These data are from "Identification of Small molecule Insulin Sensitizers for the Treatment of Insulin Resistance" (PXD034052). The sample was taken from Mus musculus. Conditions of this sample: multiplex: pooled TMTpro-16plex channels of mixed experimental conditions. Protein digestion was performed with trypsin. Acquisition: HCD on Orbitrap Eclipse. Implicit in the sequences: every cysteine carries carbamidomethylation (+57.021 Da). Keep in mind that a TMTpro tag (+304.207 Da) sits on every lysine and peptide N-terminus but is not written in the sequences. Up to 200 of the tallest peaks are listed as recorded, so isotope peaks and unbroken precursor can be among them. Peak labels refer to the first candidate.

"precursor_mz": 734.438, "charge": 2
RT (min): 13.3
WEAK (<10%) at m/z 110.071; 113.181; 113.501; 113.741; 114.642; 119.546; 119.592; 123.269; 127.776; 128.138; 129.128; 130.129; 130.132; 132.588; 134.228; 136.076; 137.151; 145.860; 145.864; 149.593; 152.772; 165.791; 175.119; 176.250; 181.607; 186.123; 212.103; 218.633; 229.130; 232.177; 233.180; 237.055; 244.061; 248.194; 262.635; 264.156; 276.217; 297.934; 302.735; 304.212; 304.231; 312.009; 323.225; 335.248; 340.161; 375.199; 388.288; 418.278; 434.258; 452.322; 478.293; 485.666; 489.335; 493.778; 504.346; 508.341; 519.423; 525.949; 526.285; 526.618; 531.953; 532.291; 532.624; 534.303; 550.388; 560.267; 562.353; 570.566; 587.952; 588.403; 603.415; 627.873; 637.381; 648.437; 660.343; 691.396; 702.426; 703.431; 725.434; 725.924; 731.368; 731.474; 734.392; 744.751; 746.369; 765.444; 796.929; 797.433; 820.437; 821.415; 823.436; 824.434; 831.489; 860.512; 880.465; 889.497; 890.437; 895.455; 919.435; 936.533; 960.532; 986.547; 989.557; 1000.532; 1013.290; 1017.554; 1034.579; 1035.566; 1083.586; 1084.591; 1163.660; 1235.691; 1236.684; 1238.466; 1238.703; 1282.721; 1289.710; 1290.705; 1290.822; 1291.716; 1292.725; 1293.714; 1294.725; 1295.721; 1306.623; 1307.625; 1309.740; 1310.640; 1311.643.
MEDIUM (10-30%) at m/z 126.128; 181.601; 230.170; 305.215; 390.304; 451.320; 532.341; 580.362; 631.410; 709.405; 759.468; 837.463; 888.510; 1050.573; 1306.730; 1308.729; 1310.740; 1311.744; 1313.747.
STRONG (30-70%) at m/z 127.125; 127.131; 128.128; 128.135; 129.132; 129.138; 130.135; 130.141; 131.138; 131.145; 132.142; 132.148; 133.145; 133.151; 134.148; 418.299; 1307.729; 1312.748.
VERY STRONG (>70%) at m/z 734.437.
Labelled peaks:
mz,ion
451.32,y1 +K
580.36,y2 +E
709.41,y3 +E
837.46,y4 +Q
936.53,y5 +V
1050.57,y6 +N
418.30,b1 +I
532.34,b2 +N
631.41,b3 +V
759.47,b4 +Q
888.51,b5 +E
1017.55,b6 +E
562.35,y2-H2O
691.40,y3-H2O
820.44,y4-NH3
1000.53,b6-NH3
390.30,a1
504.35,a2
603.42,a3
731.47,a4
860.51,a5
989.56,a6
725.43,parent-H2O^2+
725.92,parent-NH3^2+
734.44,parent^2+
305.22,intact tag
126.13,tag reporter
127.13,tag reporter
127.13,tag reporter
128.13,tag reporter
128.14,tag reporter
128.14,tag reporter
129.13,tag reporter
129.13,tag reporter
129.14,tag reporter
130.13,tag reporter
130.13,tag reporter
130.14,tag reporter
130.14,tag reporter
131.14,tag reporter
131.15,tag reporter
132.14,tag reporter
132.15,tag reporter
133.15,tag reporter
133.15,tag reporter
134.15,tag reporter
452.32,y1 iso1
Top candidate: INVQEEK (0.99)
Explained intensity: 69%; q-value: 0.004; Precursor neutral mass: 1466.861 Da; Peptide ends: one end was not made by the enzyme; Residues whose order the peaks leave open: none